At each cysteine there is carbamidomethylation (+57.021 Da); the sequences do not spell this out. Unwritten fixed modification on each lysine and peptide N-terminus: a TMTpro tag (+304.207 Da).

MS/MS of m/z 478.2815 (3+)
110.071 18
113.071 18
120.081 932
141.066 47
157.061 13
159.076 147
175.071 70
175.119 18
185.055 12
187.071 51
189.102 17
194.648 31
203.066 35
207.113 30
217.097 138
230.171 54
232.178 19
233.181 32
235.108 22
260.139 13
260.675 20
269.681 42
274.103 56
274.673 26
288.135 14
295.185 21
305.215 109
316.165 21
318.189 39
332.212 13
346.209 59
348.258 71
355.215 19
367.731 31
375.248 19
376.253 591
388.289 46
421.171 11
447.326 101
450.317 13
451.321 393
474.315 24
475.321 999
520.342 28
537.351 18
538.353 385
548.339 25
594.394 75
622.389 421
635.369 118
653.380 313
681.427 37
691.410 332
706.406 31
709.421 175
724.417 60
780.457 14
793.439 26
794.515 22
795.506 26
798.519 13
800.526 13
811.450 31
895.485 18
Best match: AVFSADSK (prob. 99%)
Monoisotopic mass: 1431.8219 Da
Error: +0.6 ppm
Matched intensity: 90%
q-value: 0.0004
Observed mass: 1431.823 Da
Assignments: 120.081 immonium F; 141.066 internal-SA-18; 159.076 internal-SA; 175.071 internal-DS-28; 185.055 internal-DS-18; 187.071 internal-AD; 203.066 internal-DS; 207.113 internal-FS-28; 217.097 internal-FS-18; 235.108 internal-FS; 260.675 y2-18^2; 269.681 y2^2; 274.103 internal-SAD; 305.215 intact tag; 318.189 y3-18^2; 348.258 a1; 376.253 b1; 421.171 internal-FSAD; 447.326 a2; 451.321 y1; 475.321 b2; 520.342 y2-18; 538.353 y2; 594.394 a3; 622.389 b3; 635.369 y3-18; 653.380 y3; 681.427 a4; 691.410 b4-18; 706.406 y4-18; 709.421 b4; 724.417 y4; 780.457 b5; 793.439 y5-18; 811.450 y5; 895.485 b6

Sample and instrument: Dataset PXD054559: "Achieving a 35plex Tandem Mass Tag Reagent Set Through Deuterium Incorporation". Sample origin: Homo sapiens. Sample conditions: material: cells. Cleavage enzyme: trypsin. Fragmentation by HCD.